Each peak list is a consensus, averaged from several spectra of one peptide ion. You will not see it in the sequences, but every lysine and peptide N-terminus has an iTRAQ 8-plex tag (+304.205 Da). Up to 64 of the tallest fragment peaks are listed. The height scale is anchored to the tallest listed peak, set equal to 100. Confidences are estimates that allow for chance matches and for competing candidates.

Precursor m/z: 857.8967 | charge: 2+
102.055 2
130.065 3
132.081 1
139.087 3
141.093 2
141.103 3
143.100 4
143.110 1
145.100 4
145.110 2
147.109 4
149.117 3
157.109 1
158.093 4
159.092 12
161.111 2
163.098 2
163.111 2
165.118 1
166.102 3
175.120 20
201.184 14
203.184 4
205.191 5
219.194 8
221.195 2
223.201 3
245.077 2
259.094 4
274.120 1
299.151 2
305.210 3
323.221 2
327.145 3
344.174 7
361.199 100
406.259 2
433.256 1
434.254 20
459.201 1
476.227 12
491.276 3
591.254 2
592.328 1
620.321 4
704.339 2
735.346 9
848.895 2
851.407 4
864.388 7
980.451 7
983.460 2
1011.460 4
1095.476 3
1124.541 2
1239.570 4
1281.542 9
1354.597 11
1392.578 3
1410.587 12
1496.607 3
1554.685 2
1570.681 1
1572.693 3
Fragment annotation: 175.120 y1 | 361.199 y2 | 476.227 y3 | 591.254 y4 | 704.339 y5 | 851.407 y6 | 980.451 y7 | 1095.476 y8 | 1281.542 y10 | 434.254 b1 | 491.276 b2 | 620.321 b3 | 735.346 b4 | 864.388 b5 | 1011.460 b6 | 1124.541 b7 | 1239.570 b8 | 1354.597 b9 | 157.109 y1-H2O | 158.093 y1-NH3 | 344.174 y2-NH3 | 459.201 y3-NH3 | 406.259 a1 | 592.328 a3 | 983.460 a6 | 848.895 prec-H2O 2+ | 245.077 int(ED) | 102.055 E immonium | 159.092 W immonium | 305.210 cleaved tag
Candidate sequences:
* EGEDEFLDDWR [0.99]
PTMs: only the fixed ones
Elemental formula: C68[13C]7H107N18[15N]O27
Calculated mass: 1713.7789 Da
Intensity explained: 70%
Protein's organism: Escherichia coli
Residues the ladder does not order: none

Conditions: The sample was taken from Escherichia coli. Precursors were fragmented using HCD.